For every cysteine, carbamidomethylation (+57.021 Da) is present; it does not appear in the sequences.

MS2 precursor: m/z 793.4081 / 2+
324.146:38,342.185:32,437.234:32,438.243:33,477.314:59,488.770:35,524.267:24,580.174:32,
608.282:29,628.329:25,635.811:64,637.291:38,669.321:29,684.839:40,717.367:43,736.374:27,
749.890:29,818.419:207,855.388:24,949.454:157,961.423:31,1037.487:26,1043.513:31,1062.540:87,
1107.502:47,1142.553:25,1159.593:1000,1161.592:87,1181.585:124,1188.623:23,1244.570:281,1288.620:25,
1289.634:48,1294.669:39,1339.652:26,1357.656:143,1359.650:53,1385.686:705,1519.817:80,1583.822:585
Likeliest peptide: SLPEPLMTYELHR
Match confidence: 99%
Error: +2.9 ppm | Backbone bonds with an ion: 7 of 12 | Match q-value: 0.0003 | Protein's organism: Mus musculus | Neutral mass: 1584.802 Da
Annotated peaks: 342.185 is int(PLM), 524.267 is b5, 635.811 is y10-H2O(2+), 684.839 is y11-NH3(2+), 717.367 is y5, 749.890 is y12(2+), 818.419 is y6, 949.454 is y7, 1062.540 is y8, 1159.593 is y9, 1385.686 is y11

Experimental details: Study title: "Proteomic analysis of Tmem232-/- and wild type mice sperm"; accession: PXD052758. The sample was sourced from Mus musculus. The sample: material: sperm from caudal epididymis; time: 8 weeks old; multiplexed genotypes: Tmem232 knockout and wild type. The sample was digested using trypsin. Instrument = timsTOF Pro. These are deconvoluted peaks, so an ion of higher charge, the precursor included, can appear at its 1+ m/z.